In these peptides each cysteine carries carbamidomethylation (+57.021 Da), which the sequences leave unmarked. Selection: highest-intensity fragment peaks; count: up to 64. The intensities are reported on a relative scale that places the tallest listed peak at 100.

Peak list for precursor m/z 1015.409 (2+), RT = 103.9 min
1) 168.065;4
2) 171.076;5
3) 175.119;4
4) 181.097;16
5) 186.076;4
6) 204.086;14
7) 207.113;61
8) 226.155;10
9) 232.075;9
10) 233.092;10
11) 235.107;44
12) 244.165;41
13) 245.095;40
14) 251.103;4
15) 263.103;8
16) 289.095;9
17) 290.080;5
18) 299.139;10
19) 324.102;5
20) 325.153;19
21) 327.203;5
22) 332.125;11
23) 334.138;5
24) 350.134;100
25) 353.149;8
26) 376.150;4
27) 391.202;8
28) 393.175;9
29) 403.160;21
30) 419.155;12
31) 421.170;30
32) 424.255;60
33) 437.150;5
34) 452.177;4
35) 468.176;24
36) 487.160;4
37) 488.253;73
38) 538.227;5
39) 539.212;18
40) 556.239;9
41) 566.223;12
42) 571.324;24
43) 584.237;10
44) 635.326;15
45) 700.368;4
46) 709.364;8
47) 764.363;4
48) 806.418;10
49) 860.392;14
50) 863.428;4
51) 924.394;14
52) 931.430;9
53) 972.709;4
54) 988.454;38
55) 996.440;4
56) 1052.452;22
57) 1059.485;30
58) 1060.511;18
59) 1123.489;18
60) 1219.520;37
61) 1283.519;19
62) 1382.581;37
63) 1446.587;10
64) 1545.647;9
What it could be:
#1 SFDAYYCAGACEFPM(+15.99)PK (prob. 99%)
Cleavages seen: 13 of 16
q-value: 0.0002
Protein: Growth/differentiation factor 10 (GDF10, P55107)
Neutral mass: 2028.803 Da
Stretches of unproven order: S1-F2, G9-A10, P16-K17
Peak annotations:
350.134	b3
488.253	y4
207.113	a2
424.255	y4-CH4SO
235.107	b2
244.165	y2
245.095	int PM(+15.99)
988.454	y9-CH4SO
1219.520	y11-CH4SO
1382.581	y12-CH4SO
1059.485	y10-CH4SO
421.170	b4
571.324	y5-CH4SO
1052.452	y9
403.160	b4-H2O
1283.519	y11
1123.489	y10
635.326	y5
860.392	y7-CH4SO
924.394	y7
566.223	b5-H2O
332.125	b3-H2O
1446.587	y12
584.237	b5
226.155	y2-H2O
556.239	a5
931.430	y8-CH4SO
1545.647	y13-CH4SO
289.095	int CAG
232.075	int CA
393.175	a4
391.202	y3
263.103	int FD
324.102	int YC
437.150	int CEF
290.080	int CE
327.203	y3-CH4SO
334.138	int FDA
487.160	int YYC
764.363	y6
700.368	y6-CH4SO

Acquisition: In terms of species, the sample is from Homo sapiens. Experimental condition: material: cartilage tissue; clinical group: osteoarthritis; extract: tryptic peptide digest. Digestion enzyme: trypsin. Fragmentation: HCD; instrument: Q Exactive.